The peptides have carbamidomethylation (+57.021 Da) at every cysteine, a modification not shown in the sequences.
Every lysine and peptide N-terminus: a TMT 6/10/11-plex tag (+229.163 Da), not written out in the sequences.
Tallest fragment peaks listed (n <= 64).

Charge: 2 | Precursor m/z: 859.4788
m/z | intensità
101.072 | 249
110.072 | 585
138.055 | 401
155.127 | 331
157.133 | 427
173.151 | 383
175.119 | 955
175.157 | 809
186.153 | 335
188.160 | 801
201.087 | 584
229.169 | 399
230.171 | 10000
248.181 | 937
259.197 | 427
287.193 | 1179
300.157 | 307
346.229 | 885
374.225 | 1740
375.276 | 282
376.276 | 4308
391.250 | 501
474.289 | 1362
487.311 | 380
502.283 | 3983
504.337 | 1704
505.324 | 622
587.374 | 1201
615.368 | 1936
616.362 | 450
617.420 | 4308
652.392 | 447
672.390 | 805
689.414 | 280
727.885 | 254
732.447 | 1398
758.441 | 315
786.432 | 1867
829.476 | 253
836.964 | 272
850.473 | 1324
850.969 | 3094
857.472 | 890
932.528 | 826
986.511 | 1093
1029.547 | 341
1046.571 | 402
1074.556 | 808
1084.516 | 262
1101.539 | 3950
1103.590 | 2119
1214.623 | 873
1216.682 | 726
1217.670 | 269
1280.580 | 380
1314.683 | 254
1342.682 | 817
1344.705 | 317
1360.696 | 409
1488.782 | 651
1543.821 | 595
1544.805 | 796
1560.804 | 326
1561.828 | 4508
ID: GSQLGNAEDLQK
Conf.: 0.99
Elemental formula: C67[13C]8H126N18[15N]2O25
Calculated monoisotopic mass: 1716.9412 Da
Precursor mass error: +1.1 ppm
Explained intensity: 75%
Backbone bonds with an ion: 11 of 11
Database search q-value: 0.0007
Protein: Apolipoprotein A-IV (APOA4, Q32PJ2)
Residues: 276-287
Taxon: Bos taurus
Observed mass: 1716.943 Da
Specificity: one end was not made by the enzyme
Identified fragments: 101.072 immonium Q, 201.087 int AE, 230.171 cleaved tag, 259.197 a1, 287.193 b1, 346.229 a2, 374.225 b2, 376.276 y1, 474.289 a3, 487.311 y2-NH3, 502.283 b3, 504.337 y2, 587.374 a4, 615.368 b4, 617.420 y3, 672.390 b5, 732.447 y4, 758.441 a6, 786.432 b6, 829.476 a7, 850.473 precursor-H2O(2+), 850.969 precursor-NH3(2+), 857.472 b7, 932.528 y6, 986.511 b8, 1029.547 y7-NH3, 1046.571 y7, 1084.516 b9-NH3, 1101.539 b9, 1103.590 y8, 1214.623 b10, 1216.682 y9, 1314.683 a11, 1342.682 b11

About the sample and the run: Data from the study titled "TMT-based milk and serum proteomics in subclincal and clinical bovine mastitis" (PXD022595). Species of origin: Bos taurus. Sample details: material: serum. Protease: trypsin. The mass spectrometer was Q Exactive.